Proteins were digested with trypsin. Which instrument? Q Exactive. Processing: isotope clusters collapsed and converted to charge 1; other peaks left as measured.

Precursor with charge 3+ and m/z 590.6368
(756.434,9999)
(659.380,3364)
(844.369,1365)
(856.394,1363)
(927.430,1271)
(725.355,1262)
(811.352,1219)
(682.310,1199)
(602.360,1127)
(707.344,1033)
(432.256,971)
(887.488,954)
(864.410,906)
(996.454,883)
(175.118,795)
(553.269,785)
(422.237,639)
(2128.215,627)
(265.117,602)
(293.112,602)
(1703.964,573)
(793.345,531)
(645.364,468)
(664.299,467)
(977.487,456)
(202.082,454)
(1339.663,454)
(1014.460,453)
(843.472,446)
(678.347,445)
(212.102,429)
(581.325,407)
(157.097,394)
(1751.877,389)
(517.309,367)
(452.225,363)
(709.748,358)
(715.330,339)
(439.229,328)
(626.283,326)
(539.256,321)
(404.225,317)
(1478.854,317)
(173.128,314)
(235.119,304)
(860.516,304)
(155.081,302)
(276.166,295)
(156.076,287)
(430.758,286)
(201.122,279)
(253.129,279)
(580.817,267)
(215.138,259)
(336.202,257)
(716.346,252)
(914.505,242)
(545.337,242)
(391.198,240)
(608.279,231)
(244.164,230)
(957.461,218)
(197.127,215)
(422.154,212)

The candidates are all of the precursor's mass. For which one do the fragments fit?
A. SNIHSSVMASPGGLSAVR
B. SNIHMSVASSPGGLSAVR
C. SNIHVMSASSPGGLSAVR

(A)
Matched b and y fragment ions: 17 for A, 12 for B and 12 for C.

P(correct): 99%
What each peak is: y1 175.118, y4 432.256, y5 545.337, y6 602.360, y7 659.380, y8 756.434, y9 843.472, y9++ 422.237, y10 914.505, b2 202.082, b4 452.225, b5 539.256, b6 626.283, b7 725.355, b8 856.394, b9 927.430, b10 1014.460, b6-H2O 608.279, b7-H2O 707.344, b10-H2O 996.454, int. PG 155.081, int. LS-CO 173.128, int. LS 201.122, int. PGG 212.102